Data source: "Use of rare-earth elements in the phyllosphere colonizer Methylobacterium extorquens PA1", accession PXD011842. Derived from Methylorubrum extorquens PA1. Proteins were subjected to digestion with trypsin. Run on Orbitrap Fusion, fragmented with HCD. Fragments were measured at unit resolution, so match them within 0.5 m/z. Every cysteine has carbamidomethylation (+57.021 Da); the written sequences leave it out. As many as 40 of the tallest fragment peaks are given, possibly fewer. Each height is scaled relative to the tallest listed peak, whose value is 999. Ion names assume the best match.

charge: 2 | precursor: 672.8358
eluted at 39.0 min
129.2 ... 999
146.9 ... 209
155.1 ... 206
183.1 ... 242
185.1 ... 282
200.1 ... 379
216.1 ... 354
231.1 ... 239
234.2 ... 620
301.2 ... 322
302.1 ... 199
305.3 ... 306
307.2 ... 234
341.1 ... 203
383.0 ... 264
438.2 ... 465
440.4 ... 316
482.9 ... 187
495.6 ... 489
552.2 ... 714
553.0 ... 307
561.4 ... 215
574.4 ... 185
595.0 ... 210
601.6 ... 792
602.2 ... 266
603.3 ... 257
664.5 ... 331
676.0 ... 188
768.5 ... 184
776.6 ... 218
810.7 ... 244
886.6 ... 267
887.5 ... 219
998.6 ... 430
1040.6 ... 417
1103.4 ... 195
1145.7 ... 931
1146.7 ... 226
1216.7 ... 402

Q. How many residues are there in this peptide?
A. The peptide has 13 residues.

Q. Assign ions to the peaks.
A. y2 234.2 | y3 305.3 | y10 998.6 | y11 1145.7 | y12 1216.7 | b2 200.1 | b8 810.7 | b10 1040.6 | y1-H2O 129.2 | b2-NH3 183.1 | y11 M+1 1146.7

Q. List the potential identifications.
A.
1. KAFGGAYDVMASK: 0.99